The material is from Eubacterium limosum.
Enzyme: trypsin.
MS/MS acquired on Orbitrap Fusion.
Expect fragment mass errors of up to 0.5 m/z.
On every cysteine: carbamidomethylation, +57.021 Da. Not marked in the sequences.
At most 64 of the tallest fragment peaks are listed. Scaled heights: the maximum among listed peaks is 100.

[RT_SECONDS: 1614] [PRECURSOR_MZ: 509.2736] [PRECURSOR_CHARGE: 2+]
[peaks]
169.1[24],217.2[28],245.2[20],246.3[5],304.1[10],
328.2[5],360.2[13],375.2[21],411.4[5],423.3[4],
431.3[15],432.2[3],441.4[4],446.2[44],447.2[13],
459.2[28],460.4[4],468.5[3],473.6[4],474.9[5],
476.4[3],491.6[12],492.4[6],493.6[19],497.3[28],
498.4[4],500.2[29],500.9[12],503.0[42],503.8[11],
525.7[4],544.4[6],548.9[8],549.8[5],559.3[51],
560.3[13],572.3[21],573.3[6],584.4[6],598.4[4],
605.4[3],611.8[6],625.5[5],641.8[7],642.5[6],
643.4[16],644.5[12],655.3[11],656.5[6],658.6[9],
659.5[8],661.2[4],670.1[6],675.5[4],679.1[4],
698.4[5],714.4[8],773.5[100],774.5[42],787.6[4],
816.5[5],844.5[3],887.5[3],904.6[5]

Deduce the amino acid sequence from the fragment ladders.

Precursor neutral mass is 1016.533 Da (m/z 509.2736, charge state 2+).

Take water plus a proton (19.018) as the start and read the y series from the C-terminus:
y2 304.1: +285.1 = possibly E + R, or V + W (order not shown)
y3 375.2: +71.1 = A
y4 446.2: +71.0 = A
y5 559.3: +113.1 = L/I
y7 773.5: +214.2 = possibly D + V, or L/I + T (order not shown)
y8 904.6: +131.1 = M
Difference between MH+ and the last y ion: 112.9 = L/I

b series (read from the N-terminus; start 1.007, a proton):
b2 245.2: +244.2 = possibly D + E, or F + P, or L/I + M, or M(+15.99) + P (order not shown)
b3 360.2: +115.0 = D
b4 459.2: +99.0 = V
b5 572.3: +113.1 = L/I
b6 643.4: +71.1 = A
b7 714.4: +71.0 = A
Subtracting water and the last b ion from MH+: 285.1 = possibly E + R, or V + W (order not shown)

So far the sequence reads LMDVLAA[285.1], with masses in place of the unread parts. Mass does not tell L from I, so L stands for either.

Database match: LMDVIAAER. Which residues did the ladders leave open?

285.1 Da is ER, whose residues add up to 285.144.
Calculated mass 1016.532 Da; observed 1016.533 Da.

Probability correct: 0.99
Peak annotations: 304.1 y2; 375.2 y3; 446.2 y4; 559.3 y5; 773.5 y7; 904.6 y8; 245.2 b2; 360.2 b3; 459.2 b4; 572.3 b5; 643.4 b6; 714.4 b7; 887.5 y8-NH3; 217.2 a2; 500.2 p-H2O++; 447.2 y4 isotope; 460.4 b4 isotope; 560.3 y5 isotope; 573.3 b5 isotope; 774.5 y7 isotope